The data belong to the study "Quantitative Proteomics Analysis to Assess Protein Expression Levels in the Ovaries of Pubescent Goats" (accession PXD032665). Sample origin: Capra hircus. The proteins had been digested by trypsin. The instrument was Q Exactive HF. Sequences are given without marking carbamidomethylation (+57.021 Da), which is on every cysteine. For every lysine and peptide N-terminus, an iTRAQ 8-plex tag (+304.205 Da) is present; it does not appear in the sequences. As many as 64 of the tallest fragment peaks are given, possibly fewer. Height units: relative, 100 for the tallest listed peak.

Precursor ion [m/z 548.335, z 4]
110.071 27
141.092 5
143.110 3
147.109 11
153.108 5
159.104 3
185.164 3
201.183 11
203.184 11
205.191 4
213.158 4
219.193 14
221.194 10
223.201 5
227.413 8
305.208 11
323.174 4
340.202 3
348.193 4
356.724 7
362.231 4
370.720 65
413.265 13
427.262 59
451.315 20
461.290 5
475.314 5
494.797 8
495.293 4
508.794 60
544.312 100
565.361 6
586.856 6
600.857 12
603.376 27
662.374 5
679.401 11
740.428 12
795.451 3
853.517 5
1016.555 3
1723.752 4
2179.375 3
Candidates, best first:
* GLQHLYALVLVNNK (almost certain)
Mods: only the fixed ones
Chemical formula: C87[13C]14H168N26[15N]2O25
Share of listed intensity explained: 73%
Bonds covered: 11 of 13
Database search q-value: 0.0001
Source protein: Biglycan (BGN, A0A452DTM3)
Species: Capra hircus
Precursor neutral mass: 2189.311 Da
Stretches of unproven order: V9-V11
Fragment annotation:
110.071 27 Imm-H
141.092 5 none
143.110 3 none
147.109 11 none
153.108 5 none
159.104 3 none
185.164 3 internal LV-28
201.183 11 none
203.184 11 none
205.191 4 none
213.158 4 internal LV
219.193 14 none
221.194 10 none
223.201 5 none
227.413 8 none
305.208 11 none
323.174 4 none
340.202 3 y3^2
348.193 4 internal LYA
356.724 7 none
362.231 4 b1
370.720 65 b4^2
413.265 13 none
427.262 59 b5^2
451.315 20 y1
461.290 5 none
475.314 5 b2
494.797 8 none
495.293 4 none
508.794 60 b6^2
544.312 100 b7^2
565.361 6 y2
586.856 6 none
600.857 12 b8^2
603.376 27 b3
662.374 5 y3-17
679.401 11 y3
740.428 12 b4
795.451 3 none
853.517 5 b5
1016.555 3 none
1723.752 4 none
2179.375 3 none